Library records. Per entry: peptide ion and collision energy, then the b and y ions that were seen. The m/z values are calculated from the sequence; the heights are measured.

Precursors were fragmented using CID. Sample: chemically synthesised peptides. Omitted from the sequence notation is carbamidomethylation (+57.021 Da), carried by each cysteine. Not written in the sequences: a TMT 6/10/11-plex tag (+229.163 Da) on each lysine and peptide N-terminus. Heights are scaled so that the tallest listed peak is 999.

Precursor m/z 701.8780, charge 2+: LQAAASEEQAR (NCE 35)
- 343.254 [460] "b1"
- 360.170 [40] "y6^2"
- 374.215 [320] "y3"
- 471.313 [579] "b2"
- 503.257 [539] "y4"
- 542.350 [480] "b3"
- 613.387 [559] "b4"
- 632.300 [100] "y5"
- 684.424 [639] "b5"
- 719.332 [240] "y6"
- 771.456 [300] "b6"
- 790.369 [440] "y7"
- 861.406 [579] "y8"
- 900.499 [639] "b7"
- 932.443 [779] "y9"
- 1029.541 [539] "b8"
- 1060.502 [999] "y10"
- 1157.600 [240] "b9"
- 1228.637 [220] "b10"

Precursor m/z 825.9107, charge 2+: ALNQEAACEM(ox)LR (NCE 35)
- 301.207 [100] "b1"
- 414.291 [100] "b2"
- 528.334 [100] "b3"
- 656.393 [100] "b4"
- 785.435 [999] "b5"
- 856.473 [200] "b6"
- 866.386 [100] "y7"
- 927.510 [200] "b7"
- 1216.583 [200] "b9"
- 1237.530 [100] "y10"

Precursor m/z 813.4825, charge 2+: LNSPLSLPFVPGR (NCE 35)
- 329.193 [450] "y3"
- 343.254 [280] "b1"
- 393.237 [10] "y7^2"
- 428.262 [90] "y4"
- 457.297 [400] "b2"
- 544.329 [460] "b3"
- 575.330 [50] "y5"
- 641.382 [20] "b4"
- 672.383 [999] "y6"
- 754.466 [250] "b5"
- 785.467 [190] "y7"
- 841.498 [450] "b6"
- 872.499 [210] "y8"
- 954.582 [789] "b7"
- 985.583 [60] "y9"
- 1051.635 [30] "b8"
- 1082.636 [969] "y10"
- 1169.668 [360] "y11"
- 1198.703 [220] "b9"
- 1283.711 [619] "y12"
- 1297.772 [549] "b10"
- 1451.846 [80] "b12"

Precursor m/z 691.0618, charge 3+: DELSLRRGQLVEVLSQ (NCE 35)
- 234.108 [80] "y2"
- 345.197 [213] "b1"
- 347.193 [13] "y3"
- 446.261 [67] "y4"
- 472.274 [53] "b6^2"
- 474.240 [160] "b2"
- 550.325 [80] "b7^2"
- 564.822 [27] "y10^2"
- 575.304 [440] "y5"
- 578.835 [40] "b8^2"
- 587.324 [53] "b3"
- 642.873 [999] "y11^2"
- 674.356 [293] "b4"
- 699.415 [53] "y12^2"
- 742.931 [27] "y13^2"
- 748.941 [80] "b11^2"
- 787.440 [53] "b5"
- 799.473 [440] "y14^2"
- 813.462 [333] "b12^2"
- 862.996 [253] "b13^2"
- 863.994 [466] "y15^2"
- 915.515 [13] "y8"
- 919.539 [440] "b14^2"
- 943.541 [27] "b6"
- 963.055 [240] "b15^2"
- 972.536 [53] "y9"
- 1128.637 [13] "y10"

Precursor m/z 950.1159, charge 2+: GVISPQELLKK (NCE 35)
- 287.192 [120] "b1"
- 376.276 [160] "y1"
- 386.260 [430] "b2"
- 499.344 [470] "b3"
- 544.876 [20] "y5^2"
- 586.376 [529] "b4"
- 608.905 [10] "y6^2"
- 657.431 [300] "y7^2"
- 683.429 [10] "b5"
- 700.948 [300] "y8^2"
- 733.534 [360] "y2"
- 757.490 [150] "y9^2"
- 762.482 [400] "b10^2"
- 807.024 [60] "y10^2"
- 811.488 [100] "b6"
- 846.618 [240] "y3"
- 940.530 [180] "b7"
- 959.702 [280] "y4"
- 1053.614 [200] "b8"
- 1088.744 [120] "y5"
- 1166.698 [210] "b9"
- 1216.803 [60] "y6"
- 1313.856 [999] "y7"
- 1400.888 [669] "y8"
- 1513.972 [300] "y9"
- 1523.956 [170] "b10"
- 1613.040 [40] "y10"